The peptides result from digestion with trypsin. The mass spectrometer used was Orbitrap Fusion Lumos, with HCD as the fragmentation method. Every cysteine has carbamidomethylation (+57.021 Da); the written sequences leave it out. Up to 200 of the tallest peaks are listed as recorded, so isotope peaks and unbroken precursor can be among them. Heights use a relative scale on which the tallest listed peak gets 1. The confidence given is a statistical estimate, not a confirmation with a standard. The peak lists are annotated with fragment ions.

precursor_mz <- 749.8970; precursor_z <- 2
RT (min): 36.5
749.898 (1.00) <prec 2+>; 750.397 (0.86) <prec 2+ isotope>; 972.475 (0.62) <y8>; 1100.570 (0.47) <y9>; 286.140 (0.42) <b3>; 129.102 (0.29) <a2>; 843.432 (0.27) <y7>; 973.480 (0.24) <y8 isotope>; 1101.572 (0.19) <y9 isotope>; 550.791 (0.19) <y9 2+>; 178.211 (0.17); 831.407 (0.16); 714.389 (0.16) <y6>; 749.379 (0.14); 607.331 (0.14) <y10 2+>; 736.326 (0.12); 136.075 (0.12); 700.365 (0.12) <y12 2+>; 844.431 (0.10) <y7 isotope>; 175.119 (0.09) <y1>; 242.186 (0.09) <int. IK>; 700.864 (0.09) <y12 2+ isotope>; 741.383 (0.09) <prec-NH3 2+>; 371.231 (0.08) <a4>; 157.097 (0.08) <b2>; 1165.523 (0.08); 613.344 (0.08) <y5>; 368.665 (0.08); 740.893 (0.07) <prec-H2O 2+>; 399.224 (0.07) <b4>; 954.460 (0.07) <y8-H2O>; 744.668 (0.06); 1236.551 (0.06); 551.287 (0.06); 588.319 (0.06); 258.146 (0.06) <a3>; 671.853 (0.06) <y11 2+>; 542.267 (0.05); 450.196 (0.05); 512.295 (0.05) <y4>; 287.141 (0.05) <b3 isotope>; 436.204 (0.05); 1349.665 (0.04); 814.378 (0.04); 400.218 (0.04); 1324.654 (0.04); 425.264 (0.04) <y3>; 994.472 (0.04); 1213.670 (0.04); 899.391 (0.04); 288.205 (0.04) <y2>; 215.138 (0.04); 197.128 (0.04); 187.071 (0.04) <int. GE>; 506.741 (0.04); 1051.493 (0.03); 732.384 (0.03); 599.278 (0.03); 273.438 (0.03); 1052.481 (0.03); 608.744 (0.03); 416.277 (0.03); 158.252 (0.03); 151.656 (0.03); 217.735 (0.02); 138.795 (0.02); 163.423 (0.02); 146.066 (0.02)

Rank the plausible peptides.
VGEIKEETTSHLR
ID confidence: 0.99

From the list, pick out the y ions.
y1, y2, y3, y4, y5, y6, y7, y8, y9, y10, y11 and y12.

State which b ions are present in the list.
b2, b3 and b4.

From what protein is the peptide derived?
Kininogen 1 (KNG1, A0A1D5RJ77), residues 393 to 405.

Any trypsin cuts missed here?
1, namely after K5.